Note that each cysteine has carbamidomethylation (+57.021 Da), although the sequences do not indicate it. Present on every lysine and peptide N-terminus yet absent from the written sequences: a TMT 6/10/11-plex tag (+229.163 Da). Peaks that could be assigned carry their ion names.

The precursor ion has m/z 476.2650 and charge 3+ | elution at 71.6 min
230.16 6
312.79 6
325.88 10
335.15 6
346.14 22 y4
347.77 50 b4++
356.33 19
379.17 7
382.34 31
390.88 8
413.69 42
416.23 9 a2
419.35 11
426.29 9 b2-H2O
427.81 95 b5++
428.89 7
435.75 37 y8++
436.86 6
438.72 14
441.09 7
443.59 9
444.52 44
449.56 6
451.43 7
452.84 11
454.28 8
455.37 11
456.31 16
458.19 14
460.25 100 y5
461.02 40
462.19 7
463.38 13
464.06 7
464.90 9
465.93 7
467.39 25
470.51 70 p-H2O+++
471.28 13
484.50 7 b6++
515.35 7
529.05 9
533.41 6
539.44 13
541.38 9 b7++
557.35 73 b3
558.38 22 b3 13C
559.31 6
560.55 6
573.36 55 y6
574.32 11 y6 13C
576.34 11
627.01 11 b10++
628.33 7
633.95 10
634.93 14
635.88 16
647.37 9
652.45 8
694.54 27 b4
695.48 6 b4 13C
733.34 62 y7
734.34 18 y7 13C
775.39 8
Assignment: TIIHCLNGGGR
Certainty: 99%
Calculated mass: 1425.7714 Da
Error: +1.3 ppm
Explained intensity: 55%
Taxon: Homo sapiens
Measured neutral mass: 1425.773 Da

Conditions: The biological source of the sample is Homo sapiens. Protein cleavage by trypsin. The fragmentation method was CID, and the measurements were made on Orbitrap Fusion. Low-resolution MS/MS; allow 0.5 m/z on fragment masses.